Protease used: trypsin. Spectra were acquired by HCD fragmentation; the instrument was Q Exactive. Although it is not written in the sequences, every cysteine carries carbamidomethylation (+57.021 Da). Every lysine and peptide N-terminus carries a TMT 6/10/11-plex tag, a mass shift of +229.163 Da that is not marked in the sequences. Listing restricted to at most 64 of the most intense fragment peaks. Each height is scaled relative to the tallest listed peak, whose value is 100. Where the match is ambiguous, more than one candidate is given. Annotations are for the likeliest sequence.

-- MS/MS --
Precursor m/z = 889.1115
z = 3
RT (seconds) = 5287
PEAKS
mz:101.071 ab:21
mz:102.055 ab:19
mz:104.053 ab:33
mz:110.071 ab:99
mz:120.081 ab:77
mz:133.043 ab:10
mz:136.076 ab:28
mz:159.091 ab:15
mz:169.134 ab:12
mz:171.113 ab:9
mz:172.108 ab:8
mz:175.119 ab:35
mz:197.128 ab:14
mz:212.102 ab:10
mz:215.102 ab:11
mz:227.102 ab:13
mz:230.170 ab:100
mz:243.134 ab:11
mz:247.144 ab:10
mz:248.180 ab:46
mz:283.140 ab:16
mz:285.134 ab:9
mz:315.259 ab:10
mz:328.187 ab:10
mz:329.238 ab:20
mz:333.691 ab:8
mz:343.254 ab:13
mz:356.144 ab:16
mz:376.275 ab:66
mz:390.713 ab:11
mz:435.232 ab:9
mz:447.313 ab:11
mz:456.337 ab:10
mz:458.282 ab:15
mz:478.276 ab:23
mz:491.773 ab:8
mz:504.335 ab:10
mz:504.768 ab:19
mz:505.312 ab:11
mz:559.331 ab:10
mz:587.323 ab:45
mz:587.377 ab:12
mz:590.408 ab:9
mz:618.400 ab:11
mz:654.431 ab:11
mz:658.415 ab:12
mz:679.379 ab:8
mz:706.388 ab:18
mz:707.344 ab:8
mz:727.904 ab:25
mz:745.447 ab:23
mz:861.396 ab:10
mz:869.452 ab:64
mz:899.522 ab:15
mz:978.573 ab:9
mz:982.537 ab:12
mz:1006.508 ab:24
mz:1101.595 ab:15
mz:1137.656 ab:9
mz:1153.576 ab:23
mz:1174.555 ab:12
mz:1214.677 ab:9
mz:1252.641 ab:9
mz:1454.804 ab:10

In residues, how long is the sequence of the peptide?
It contains 21 residues.

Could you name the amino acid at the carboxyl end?
Arginine, symbol R.

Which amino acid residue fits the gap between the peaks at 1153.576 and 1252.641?
Measured gap 99.065 versus residue mass 99.068: a match to valine (V).

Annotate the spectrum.
175.119 [y1 +R] | 478.276 [y4 +VFG] | 706.388 [y6 +LD] | 435.232 [y7(2+) +Y] | 1006.508 [y8 +H] | 1153.576 [y9 +F] | 1252.641 [y10 +V] | 329.238 [b1 +V] | 458.282 [b2 +E] | 587.323 [b3 +E] | 869.452 [b6 +PGQ] | 982.537 [b7 +I] | 559.331 [a3] | 215.102 [internal-DV] | 227.102 [internal-EP] | 243.134 [internal-IE] | 247.144 [internal-VF] | 283.140 [internal-PGQ] | 285.134 [internal-FH] | 328.187 [internal-LDV] | 356.144 [internal-EEP] | 101.071 [immonium Q] | 102.055 [immonium E] | 104.053 [immonium M] | 110.071 [immonium H] | 120.081 [immonium F] | 136.076 [immonium Y] | 230.170 [tag ion]

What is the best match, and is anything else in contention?
1) VEEPGQIEGNMVFHYLDVFGR, probability 0.99